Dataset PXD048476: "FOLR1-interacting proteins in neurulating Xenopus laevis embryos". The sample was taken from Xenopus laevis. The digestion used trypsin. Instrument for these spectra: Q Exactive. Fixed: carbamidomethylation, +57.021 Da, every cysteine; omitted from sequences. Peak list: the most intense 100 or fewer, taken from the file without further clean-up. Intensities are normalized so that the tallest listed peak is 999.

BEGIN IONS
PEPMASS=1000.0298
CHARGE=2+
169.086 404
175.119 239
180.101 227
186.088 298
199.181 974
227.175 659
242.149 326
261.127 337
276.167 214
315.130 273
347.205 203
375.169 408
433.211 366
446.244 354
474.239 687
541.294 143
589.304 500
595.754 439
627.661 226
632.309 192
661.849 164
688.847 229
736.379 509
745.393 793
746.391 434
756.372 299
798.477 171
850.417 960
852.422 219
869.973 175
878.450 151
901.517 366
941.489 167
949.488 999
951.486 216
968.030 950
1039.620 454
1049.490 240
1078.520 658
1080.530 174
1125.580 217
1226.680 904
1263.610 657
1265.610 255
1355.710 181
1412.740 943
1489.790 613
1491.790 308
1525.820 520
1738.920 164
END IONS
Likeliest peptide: IM[+15.9949]NVIGEPIDERGPITTK - probable, 90%
Modifications: oxidation on M2 | Molecular formula: C86H147N23O29S | Calculated monoisotopic mass: 1998.0456 Da | Mass error: -0.3 ppm | Backbone bonds with an ion: 7 of 17 | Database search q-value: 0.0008 | Precursor neutral mass: 1998.045 Da | Order not shown by the fragments: I1-M2, P8-D10, E11-K18
Ions assigned: 261.127 (b2), 375.169 (b3), 446.244 (a4), 474.239 (b4), 756.372 (b7-NH3), 852.422 (b8-H2O), 869.973 (y16++), 901.517 (y8), 968.030 (precursor-CH4SO++), 1080.530 (b10-H2O), 1226.680 (y11), 1355.710 (y12), 1412.740 (y13), 1525.820 (y14), 1738.920 (y16)